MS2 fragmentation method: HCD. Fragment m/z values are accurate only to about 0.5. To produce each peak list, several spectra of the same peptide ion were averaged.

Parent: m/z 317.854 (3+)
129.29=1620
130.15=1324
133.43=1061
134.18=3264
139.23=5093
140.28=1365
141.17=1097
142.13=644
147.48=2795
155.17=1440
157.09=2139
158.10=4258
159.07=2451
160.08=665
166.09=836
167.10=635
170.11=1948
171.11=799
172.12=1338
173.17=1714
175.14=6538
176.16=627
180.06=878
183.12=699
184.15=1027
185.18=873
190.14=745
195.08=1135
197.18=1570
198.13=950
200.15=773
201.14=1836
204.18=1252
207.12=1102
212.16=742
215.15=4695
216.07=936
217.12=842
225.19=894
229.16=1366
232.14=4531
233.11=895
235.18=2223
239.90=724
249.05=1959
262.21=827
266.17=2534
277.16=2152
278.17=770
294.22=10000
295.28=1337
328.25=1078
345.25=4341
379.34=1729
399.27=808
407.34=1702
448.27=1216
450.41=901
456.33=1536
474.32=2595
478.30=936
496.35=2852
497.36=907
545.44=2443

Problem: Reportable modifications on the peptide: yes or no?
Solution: None.

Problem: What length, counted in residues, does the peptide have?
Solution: It has 8 residues.

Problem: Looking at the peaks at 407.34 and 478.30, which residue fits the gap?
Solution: The gap amounts to 70.96; the matching residue is alanine (A) at residue mass 71.04.

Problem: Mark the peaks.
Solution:
175.14,y1 +R
232.14,y2 +G
345.25,y3 +I
474.32,y4 +E
545.44,y5 +A
294.22,b2 +RH
407.34,b3 +L
204.18,b3++
478.30,b4 +A
239.90,b4++
158.10,y1-NH3
215.15,y2-NH3
328.25,y3-NH3
277.16,b2-NH3
379.34,a3
266.17,a2 or y7+++

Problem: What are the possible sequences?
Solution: RHLAEIGR
Confidence: very strong

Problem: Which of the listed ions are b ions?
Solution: b2, b3 and b4.

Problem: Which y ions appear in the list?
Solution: y1, y2, y3, y4 and y5.